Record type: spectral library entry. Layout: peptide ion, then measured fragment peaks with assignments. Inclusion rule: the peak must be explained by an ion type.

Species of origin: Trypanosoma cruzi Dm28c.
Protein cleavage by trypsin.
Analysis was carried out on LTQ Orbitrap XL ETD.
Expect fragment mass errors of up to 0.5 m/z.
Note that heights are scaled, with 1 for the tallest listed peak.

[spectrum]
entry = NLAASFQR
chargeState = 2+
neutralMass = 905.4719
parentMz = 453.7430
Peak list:
(175.09 : 0.03) (y(1)),
(200.08 : 0.29) (a(2)),
(211.10 : 0.05) (b(2)-NH3),
(228.08 : 0.38) (b(2)),
(281.16 : 0.03) (b(3)-H2O),
(299.17 : 0.26) (b(3)),
(303.18 : 0.04) (y(2)),
(353.15 : 0.02) (b(4)-NH3),
(370.21 : 0.13) (b(4)),
(396.77 : 0.05) (y(7) 2+),
(537.31 : 0.32) (y(4)),
(538.24 : 0.06) (y(4) isotope),
(608.36 : 0.60) (y(5)),
(609.36 : 0.10) (y(5) isotope),
(661.38 : 0.03) (y(6)-H2O),
(679.33 : 1.00) (y(6)),
(680.28 : 0.21) (y(6) isotope)
Est. probability: 0.99

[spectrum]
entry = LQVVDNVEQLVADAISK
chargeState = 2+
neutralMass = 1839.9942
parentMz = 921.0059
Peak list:
(341.12 : 0.27) (b(3)),
(347.38 : 0.08) (y(3)),
(418.28 : 0.18) (y(4)),
(533.27 : 0.14) (y(5)),
(555.34 : 0.07) (b(5)),
(604.34 : 0.51) (y(6)),
(605.48 : 0.16) (y(6) isotope),
(652.32 : 0.16) (b(6)-NH3),
(653.39 : 0.07) (b(6)-NH3 isotope),
(703.42 : 0.52) (y(7)),
(704.29 : 0.19) (y(7) isotope),
(751.40 : 0.18) (b(7)-NH3),
(752.38 : 0.12) (b(7)-NH3 isotope),
(768.47 : 0.21) (b(7)),
(816.48 : 0.26) (y(8)),
(817.55 : 0.10) (y(8) isotope),
(864.59 : 0.12) (y(16) 2+),
(880.43 : 0.09) (b(8)-NH3),
(927.59 : 0.12) (y(9)-NH3),
(944.51 : 0.19) (y(9)),
(945.57 : 0.10) (y(9) isotope),
(1008.52 : 0.09) (b(9)-NH3),
(1056.58 : 0.07) (y(10)-NH3),
(1073.51 : 1.00) (y(10)),
(1074.55 : 0.44) (y(10) isotope),
(1121.56 : 0.12) (b(10)-NH3),
(1138.61 : 0.19) (b(10)),
(1139.61 : 0.12) (b(10) isotope),
(1172.73 : 0.24) (y(11)),
(1173.70 : 0.18) (y(11) isotope),
(1220.71 : 0.08) (b(11)-NH3),
(1237.72 : 0.16) (b(11)),
(1238.77 : 0.13) (b(11) isotope),
(1286.67 : 0.29) (y(12)),
(1287.64 : 0.23) (y(12) isotope),
(1401.70 : 0.52) (y(13)),
(1402.59 : 0.35) (y(13) isotope),
(1500.68 : 0.39) (y(14)),
(1501.71 : 0.24) (y(14) isotope),
(1599.86 : 0.23) (y(15)),
(1600.91 : 0.10) (y(15) isotope),
(1607.80 : 0.12) (b(15))
Est. probability: 0.99

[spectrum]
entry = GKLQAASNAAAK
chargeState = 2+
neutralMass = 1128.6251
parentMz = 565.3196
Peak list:
(186.11 : 0.13) (b(2)),
(281.12 : 0.23) (b(3)-H2O or y(6) 2+),
(299.17 : 0.16) (b(3)),
(410.29 : 0.17) (b(4)-NH3),
(427.16 : 0.11) (b(4)),
(470.28 : 0.09) (a(5)),
(474.24 : 0.15) (y(5)),
(480.35 : 0.09) (b(5)-H2O),
(481.30 : 0.14) (b(5)-NH3),
(498.29 : 0.12) (b(5)),
(632.35 : 0.64) (y(7)),
(633.36 : 0.19) (y(7) isotope),
(703.36 : 1.00) (y(8)),
(704.39 : 0.28) (y(8) isotope),
(831.40 : 0.74) (y(9)),
(832.37 : 0.22) (y(9) isotope),
(912.40 : 0.09) (b(10)),
(944.44 : 0.66) (y(10)),
(945.46 : 0.21) (y(10) isotope),
(983.47 : 0.09) (b(11))
Est. probability: 0.99

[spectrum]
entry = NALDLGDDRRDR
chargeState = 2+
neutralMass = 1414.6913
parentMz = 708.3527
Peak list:
(492.75 : 1.00) (y(8)-H2O 2+),
(527.22 : 0.49) (b(5)),
(1223.62 : 0.58) (b(11)-H2O),
(1241.55 : 0.62) (b(11)),
(1242.56 : 0.48) (b(11) isotope)
Est. probability: 0.98

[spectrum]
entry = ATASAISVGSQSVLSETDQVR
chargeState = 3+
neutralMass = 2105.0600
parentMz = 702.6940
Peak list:
(402.25 : 0.16) (y(3)),
(497.29 : 0.24) (b(6)-H2O),
(515.28 : 0.41) (b(6)),
(517.25 : 0.46) (y(4)),
(571.40 : 0.43) (b(13)-H2O 2+),
(580.37 : 0.36) (b(13) 2+),
(602.34 : 0.15) (b(7)),
(618.29 : 0.80) (y(5)),
(619.31 : 0.21) (y(5) isotope),
(675.04 : 0.18) (y(12) 2+),
(747.28 : 0.40) (y(6)),
(748.29 : 0.22) (y(6) isotope),
(753.06 : 0.16) (y(14) 2+),
(796.82 : 0.36) (y(15) 2+),
(834.29 : 1.00) (y(7)),
(835.36 : 0.34) (y(7) isotope),
(844.13 : 0.34) (b(18)-H2O 2+ or y(16)-H2O 2+),
(853.17 : 0.40) (y(16) 2+ or b(18) 2+),
(917.22 : 0.21) (b(19) 2+),
(947.48 : 0.61) (y(8)),
(948.46 : 0.27) (y(8) isotope),
(966.52 : 0.70) (b(20) 2+),
(1042.53 : 0.16) (b(12)-H2O),
(1159.63 : 0.18) (b(13))
Est. probability: 0.99

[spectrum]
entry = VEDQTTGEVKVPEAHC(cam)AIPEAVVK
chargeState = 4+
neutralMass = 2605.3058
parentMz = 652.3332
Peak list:
(229.02 : 0.02) (b(2)),
(597.75 : 0.06) (y(11) 2+),
(678.75 : 0.04) (y(19) 3+),
(710.99 : 0.08) (y(13) 2+),
(712.55 : 0.09) (y(20) 3+),
(755.37 : 0.12) (y(7)),
(760.58 : 0.03) (y(14) 2+),
(787.67 : 0.08) (b(22) 3+ or y(22)-H2O 3+),
(793.70 : 1.00) (y(22) 3+),
(824.64 : 0.03) (y(15) 2+),
(836.75 : 0.25) (y(23) 3+)
Est. probability: 0.99